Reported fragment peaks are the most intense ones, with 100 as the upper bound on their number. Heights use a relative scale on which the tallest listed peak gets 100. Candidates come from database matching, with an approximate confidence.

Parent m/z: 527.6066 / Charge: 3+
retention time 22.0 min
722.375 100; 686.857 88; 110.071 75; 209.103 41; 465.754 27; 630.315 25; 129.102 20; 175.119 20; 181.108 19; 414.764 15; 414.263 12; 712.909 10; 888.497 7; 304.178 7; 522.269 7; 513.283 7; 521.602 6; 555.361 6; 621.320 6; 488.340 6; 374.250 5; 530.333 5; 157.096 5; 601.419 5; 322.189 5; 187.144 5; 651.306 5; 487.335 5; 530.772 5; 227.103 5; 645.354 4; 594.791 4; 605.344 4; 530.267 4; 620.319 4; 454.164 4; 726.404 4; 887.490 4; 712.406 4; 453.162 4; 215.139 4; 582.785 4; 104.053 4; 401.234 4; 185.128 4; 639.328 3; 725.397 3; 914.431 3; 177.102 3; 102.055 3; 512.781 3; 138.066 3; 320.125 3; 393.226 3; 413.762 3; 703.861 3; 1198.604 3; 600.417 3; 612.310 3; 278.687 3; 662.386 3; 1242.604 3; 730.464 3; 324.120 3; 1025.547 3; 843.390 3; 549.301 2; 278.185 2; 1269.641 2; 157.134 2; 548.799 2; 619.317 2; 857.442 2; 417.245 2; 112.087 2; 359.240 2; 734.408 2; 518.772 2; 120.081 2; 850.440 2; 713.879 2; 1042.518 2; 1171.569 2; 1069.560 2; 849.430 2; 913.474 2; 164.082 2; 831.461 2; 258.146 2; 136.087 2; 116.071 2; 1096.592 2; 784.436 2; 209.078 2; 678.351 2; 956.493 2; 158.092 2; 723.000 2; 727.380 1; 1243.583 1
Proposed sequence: HALAEEERDLLER (confident, 99%)
PTMs: none; Calculated monoisotopic mass: 1579.7954 Da; Mass error: +1.6 ppm; Protein: Uncharacterized protein (Amuc_1054, B2UQZ5); Residues: 98-110; Stretches of unproven order: none
Marked peaks:
| m/z | ion |
|---|---|
| 175.12 | y1 |
| 417.25 | y3 |
| 530.33 | y4 |
| 645.35 | y5 |
| 401.23 | y6++ |
| 465.75 | y7++ |
| 530.27 | y8++ |
| 594.79 | y9++ |
| 630.32 | y10++ |
| 686.86 | y11++ |
| 722.38 | y12++ |
| 209.10 | b2 |
| 322.19 | b3 |
| 393.23 | b4 |
| 522.27 | b5 |
| 651.31 | b6 |
| 582.79 | b10++ |
| 639.33 | b11++ |
| 703.86 | b12++ |
| 158.09 | y1-NH3 |
| 784.44 | y6-NH3 |
| 913.47 | y7-NH3 |
| 1042.52 | y8-NH3 |
| 1171.57 | y9-NH3 |
| 1242.60 | y10-NH3 |
| 621.32 | y10-H2O++ |
| 678.35 | y11-NH3++ |
| 304.18 | b3-H2O |
| 181.11 | a2 |
| 521.60 | precursor-H2O+++ |
| 157.13 | int AL-CO |
| 185.13 | int AL |
| 102.06 | E immonium |
| 110.07 | H immonium |
| 112.09 | R-NH3 immonium |
| 530.77 | y8++ 13C |
Likely also present: GVTIIAHGSSTPVAIR/3 at m/z 526.97, with b2 157.10, b3 258.15, y3 359.24, y5 555.36, y9 887.49

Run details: Sample: Akkermansia muciniphila ATCC BAA-835. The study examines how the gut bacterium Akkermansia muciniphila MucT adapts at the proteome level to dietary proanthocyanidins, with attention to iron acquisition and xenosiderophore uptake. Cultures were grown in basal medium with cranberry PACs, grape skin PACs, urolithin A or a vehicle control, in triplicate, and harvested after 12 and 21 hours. Experimental condition: strain: MucT (ATCC BAA-835); material: cells; medium: basal medium; treatment: vehicle control; time: 12 h. Peptides were produced with trypsin as the protease. Fragment spectra were generated by HCD and measured on Orbitrap Exploris 480.